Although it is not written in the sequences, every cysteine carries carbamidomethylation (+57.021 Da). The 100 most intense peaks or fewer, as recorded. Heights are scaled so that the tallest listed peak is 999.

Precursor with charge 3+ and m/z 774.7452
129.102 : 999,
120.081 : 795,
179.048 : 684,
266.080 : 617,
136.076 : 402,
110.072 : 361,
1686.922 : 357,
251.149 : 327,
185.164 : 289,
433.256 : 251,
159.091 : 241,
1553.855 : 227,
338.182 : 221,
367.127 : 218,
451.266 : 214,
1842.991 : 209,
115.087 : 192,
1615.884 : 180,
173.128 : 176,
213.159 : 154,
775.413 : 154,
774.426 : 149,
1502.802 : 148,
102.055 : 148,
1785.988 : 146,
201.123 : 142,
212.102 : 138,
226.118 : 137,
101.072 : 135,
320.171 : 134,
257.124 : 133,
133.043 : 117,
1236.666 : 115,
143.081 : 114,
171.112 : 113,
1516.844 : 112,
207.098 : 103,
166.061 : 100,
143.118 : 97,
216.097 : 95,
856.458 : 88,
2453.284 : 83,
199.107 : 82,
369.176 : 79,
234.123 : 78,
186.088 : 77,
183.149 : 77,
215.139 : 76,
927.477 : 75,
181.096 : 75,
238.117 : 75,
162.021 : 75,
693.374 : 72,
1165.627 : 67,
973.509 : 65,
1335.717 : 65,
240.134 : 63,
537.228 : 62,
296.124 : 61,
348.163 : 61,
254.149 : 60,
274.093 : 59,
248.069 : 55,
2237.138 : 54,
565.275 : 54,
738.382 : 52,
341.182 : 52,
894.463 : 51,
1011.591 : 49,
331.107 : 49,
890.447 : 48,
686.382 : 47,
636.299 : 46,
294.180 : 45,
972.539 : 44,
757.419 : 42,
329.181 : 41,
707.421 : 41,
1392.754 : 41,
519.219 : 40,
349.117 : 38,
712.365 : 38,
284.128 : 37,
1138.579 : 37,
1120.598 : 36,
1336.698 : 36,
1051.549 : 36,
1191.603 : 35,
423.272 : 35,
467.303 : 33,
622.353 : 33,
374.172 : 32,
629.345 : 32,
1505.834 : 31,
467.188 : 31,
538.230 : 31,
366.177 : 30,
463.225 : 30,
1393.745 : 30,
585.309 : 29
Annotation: y1 = 179.048; y2 = 266.080; imm(H) = 110.072; b16 = 1686.922; b2 = 251.149; b4-H2O = 433.256; b3 = 338.182; y3 = 367.127; b4 = 451.266; b15 = 1615.884; b14 = 1502.802; imm(E) = 102.055; b17 = 1785.988; b3-H2O = 320.171; imm(C(cam)) = 133.043; y18-H2O++ = 927.477; y5 = 537.228; y2-H2O = 248.069; y6 = 636.299; y5-H2O = 519.219; y3-H2O = 349.117; a4 = 423.272; internal PPEGKL = 622.353; internal IME = 374.172; y5 13C = 538.230
Rank 1: IHSLPPEGKLGIMELAVGLTSC, 98%
Molecular formula: C102H172N26O31S2 | Mass error: +0.6 ppm | Intensity explained: 36% | Cleavages seen: 10 of 21 | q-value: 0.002 | Source protein: Cytochrome c oxidase subunit 8A, mitochondrial (COX8A, P10176) | Position in protein: 26-47 | Protein's organism: Homo sapiens | Measured neutral mass: 2321.214 Da | Residues whose order the peaks leave open: I1-H2, P5-E14, G18-L19

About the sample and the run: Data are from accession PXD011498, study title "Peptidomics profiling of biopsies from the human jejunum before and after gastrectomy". Organism of origin: Homo sapiens. Recorded for this sample: material: jejunum biopsy tissue; extract: peptides, guanidine HCl homogenate, acetonitrile precipitation, HLB solid phase extraction, reduced and alkylated. Digestion: none; peptides measured without protease treatment. Run on Q Exactive.